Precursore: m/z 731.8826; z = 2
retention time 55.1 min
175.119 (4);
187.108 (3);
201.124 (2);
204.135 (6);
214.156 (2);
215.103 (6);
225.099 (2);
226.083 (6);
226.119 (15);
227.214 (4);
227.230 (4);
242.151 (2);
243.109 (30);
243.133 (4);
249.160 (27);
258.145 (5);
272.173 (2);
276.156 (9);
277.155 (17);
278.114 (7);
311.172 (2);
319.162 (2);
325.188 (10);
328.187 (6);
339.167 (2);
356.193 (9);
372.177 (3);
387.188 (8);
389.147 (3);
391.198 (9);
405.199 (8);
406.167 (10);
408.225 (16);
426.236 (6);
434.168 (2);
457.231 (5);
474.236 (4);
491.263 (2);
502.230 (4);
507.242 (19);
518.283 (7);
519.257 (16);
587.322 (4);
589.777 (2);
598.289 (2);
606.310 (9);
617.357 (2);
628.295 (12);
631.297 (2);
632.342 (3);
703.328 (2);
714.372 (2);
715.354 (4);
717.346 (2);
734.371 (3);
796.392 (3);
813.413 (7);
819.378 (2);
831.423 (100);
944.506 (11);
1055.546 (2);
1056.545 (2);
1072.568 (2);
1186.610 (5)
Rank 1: IYNQIPQVTSDGK [99%]
Theoretical neutral mass: 1461.7464 Da
Backbone bonds with an ion: 9 of 12
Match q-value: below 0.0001
Source protein: ATP-dependent RNA helicase (ddx1, F1R2L8)
Order not fixed by the main ion series: I1-Y2, T9-S10, G12-K13
Explained peaks: {"y2": 204.135, "y3": 319.162, "y5": 507.242, "y6": 606.310, "y7": 734.371, "y8": 831.423, "y9": 944.506, "y10": 1072.568, "y11": 1186.610, "b2": 277.155, "b3": 391.198, "b4": 519.257, "b5": 632.342, "y2-NH3": 187.108, "y7-NH3": 717.346, "y8-H2O": 813.413, "y10-NH3": 1055.546, "b4-NH3": 502.230, "a2": 249.160, "a4": 491.263, "internal VT": 201.124, "internal QI-CO": 214.156, "internal PQ": 226.119, "internal QI": 242.151, "internal NQ": 243.109, "internal YN": 278.114, "internal PQV": 325.188, "internal NQI": 356.193, "internal PQVT": 426.236, "internal PQVTSD": 628.295, "y10-NH3 13C": 1056.545}

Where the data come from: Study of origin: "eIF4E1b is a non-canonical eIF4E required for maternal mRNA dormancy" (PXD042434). The analysed material came from Danio rerio. The protease here was trypsin. Fragmented by HCD.